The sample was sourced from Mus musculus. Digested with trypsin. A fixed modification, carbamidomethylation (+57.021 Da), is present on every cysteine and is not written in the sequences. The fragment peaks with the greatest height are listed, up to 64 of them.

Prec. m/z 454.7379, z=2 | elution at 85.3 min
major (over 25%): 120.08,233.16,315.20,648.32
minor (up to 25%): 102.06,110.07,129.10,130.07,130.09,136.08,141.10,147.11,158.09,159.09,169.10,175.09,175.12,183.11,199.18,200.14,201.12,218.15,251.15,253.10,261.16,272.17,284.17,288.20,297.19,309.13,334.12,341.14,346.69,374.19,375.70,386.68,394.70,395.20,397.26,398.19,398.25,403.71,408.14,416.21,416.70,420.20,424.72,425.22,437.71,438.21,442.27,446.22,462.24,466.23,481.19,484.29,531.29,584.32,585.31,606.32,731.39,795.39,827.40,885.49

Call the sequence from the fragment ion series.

Charge 2+ and m/z 454.7379 put the neutral mass of the precursor at 907.461 Da.

Starting from water plus a proton (19.018), the y series reads from the C-terminus:
y1 147.11: +128.09 = K
y2 218.15: +71.04 = A
y3 315.20: +97.05 = P
y4 462.24: +147.04 = M(+15.99)
y5 648.32: +186.08 = W
y6 795.39: +147.07 = F
MH+ exceeds the last y ion by 113.08, corresponding to L/I

With a calculated mass of 907.463 Da, LFWM[Oxidation]PAK is the matched peptide. The steps do not tell L from I, so the letters chosen there are not shown by the ladders.

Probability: 0.99
Peak identities: 120.08 (Imm-F) | 129.10 (y1-H2O) | 130.09 (y1-NH3) | 141.10 (internal-PA-CO) | 147.11 (y1) | 159.09 (Imm-W) | 169.10 (internal-PA) | 200.14 (y2-H2O) | 201.12 (y2-NH3) | 218.15 (y2) | 233.16 (a2) | 261.16 (b2) | 297.19 (y3-H2O) | 315.20 (y3) | 334.12 (internal-WM[Oxidation]) | 462.24 (y4) | 481.19 (internal-FWM[Oxidation]) | 584.32 (y5-CH4SO) | 648.32 (y5) | 731.39 (y6-CH4SO) | 795.39 (y6)